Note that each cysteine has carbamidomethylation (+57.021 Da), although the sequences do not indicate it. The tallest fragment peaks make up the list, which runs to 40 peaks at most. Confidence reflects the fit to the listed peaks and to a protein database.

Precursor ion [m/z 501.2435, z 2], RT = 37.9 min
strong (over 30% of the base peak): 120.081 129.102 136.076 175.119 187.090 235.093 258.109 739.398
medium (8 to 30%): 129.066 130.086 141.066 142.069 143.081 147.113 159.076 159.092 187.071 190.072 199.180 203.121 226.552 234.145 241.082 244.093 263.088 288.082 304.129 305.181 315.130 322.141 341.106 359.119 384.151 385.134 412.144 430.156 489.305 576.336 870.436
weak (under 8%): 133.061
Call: MMYSAIASK
Chance of being right: 0.99
Calculated mass: 1000.4722 Da
Intensity explained: 45%
Bonds covered: 7 of 8
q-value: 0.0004
Protein match: ATP synthase subunit delta (atpH, H9UB88)
Protein positions: 1-9
Observed mass: 1000.472 Da
Residues whose order the peaks leave open: A5-I6
Peak identities: 129.102 y1-H2O; 136.076 imm(Y); 235.093 a2; 739.398 y7; 147.113 y1; 305.181 y3; 576.336 y6; 130.086 y1-NH3; 870.436 y8; 263.088 b2; 304.129 int. YSA-H2O; 234.145 y2; 322.141 int. YSA; 489.305 y5

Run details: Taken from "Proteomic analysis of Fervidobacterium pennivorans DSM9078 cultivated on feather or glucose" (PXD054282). Species of origin: Fervidobacterium pennivorans DSM 9078. Sample conditions: strain: DSM 9078; genome: CP003260. The proteins were cleaved with trypsin. Measurements were performed with Orbitrap Exploris 480 as the instrument.